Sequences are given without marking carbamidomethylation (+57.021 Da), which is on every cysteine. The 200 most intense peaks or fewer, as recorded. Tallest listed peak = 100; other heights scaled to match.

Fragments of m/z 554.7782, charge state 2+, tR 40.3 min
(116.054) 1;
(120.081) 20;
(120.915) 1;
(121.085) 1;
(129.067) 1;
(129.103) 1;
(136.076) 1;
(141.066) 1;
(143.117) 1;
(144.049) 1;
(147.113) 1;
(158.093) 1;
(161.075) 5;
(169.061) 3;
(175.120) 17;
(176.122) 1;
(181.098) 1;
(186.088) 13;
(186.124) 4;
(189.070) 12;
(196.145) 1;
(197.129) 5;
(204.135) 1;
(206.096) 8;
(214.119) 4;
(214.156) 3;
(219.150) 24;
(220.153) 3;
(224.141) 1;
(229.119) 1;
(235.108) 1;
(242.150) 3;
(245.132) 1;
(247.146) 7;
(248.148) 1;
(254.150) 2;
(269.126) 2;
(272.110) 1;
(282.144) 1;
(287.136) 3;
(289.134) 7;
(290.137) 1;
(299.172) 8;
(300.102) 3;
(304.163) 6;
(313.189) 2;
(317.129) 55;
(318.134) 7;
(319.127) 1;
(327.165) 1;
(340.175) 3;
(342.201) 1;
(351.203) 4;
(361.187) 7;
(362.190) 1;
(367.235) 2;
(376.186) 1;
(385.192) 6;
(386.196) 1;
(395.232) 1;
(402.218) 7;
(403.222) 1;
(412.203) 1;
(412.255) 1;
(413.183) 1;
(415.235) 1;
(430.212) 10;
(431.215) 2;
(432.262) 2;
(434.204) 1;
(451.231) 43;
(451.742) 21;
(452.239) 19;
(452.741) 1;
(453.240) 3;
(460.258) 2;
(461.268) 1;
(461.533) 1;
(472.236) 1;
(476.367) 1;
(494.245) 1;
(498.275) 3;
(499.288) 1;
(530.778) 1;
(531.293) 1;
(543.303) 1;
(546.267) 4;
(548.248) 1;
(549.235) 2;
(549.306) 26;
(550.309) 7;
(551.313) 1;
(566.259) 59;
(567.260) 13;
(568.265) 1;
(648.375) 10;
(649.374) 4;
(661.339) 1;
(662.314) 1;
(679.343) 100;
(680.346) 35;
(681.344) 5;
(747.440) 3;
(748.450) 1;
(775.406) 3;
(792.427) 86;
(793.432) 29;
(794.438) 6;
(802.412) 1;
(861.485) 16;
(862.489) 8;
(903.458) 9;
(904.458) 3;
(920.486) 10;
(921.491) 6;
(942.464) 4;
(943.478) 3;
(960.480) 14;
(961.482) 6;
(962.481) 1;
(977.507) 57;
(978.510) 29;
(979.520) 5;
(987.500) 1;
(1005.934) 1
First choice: MGQLLDFER [99%]
Elemental formula: C48H77N13O15S
Monoisotopic mass: 1107.5383 Da
Precursor mass error: +3.2 ppm
Explained intensity: 79%
Assignments: 679.34 y5; 792.43 y6; 566.26 y4; 977.51 y8; 317.13 b3; 451.23 y3; 680.35 y5 isotope; 793.43 y6 isotope; 978.51 y8 isotope; 451.74 y7-H2O++; 120.08 imm F; 452.24 y3 isotope; 175.12 y1; 960.48 y8-NH3; 567.26 y4 isotope; 186.09 internal GQ; 189.07 b2; 430.21 b4; 920.49 y7; 903.46 y7-NH3; 299.17 internal GQL; 318.13 b3 isotope; 289.13 a3; 402.22 a4; 304.16 y2; 961.48 y8-NH3 isotope; 794.44 y6 2nd isotope; 921.49 y7 isotope; 979.52 y8 2nd isotope; 161.08 a2; 681.34 y5 2nd isotope; 546.27 precursor-NH3++; 904.46 y7-NH3 isotope; 214.16 internal QL-CO; 300.10 b3-NH3; 453.24 y3 2nd isotope; 775.41 y6-NH3; 287.14 y2-NH3; 242.15 internal QL; 340.18 y5++; 549.24 y4-NH3; 431.22 b4 isotope; 158.09 y1-NH3; 568.27 y4 2nd isotope; 662.31 y5-NH3; 661.34 y5-H2O; 121.09 imm F isotope; 342.20 internal LLD; 548.25 y4-H2O; 412.26 internal GQLL; 229.12 internal LD; 434.20 y3-NH3; 962.48 y8-NH3 2nd isotope; 543.30 b5; 413.18 b4-NH3; 412.20 b4-H2O; 376.19 internal LDF; 290.14 a3 isotope; 403.22 a4 isotope; 176.12 y1 isotope

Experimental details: Species of origin: Homo sapiens. The spectra were recorded with HCD fragmentation.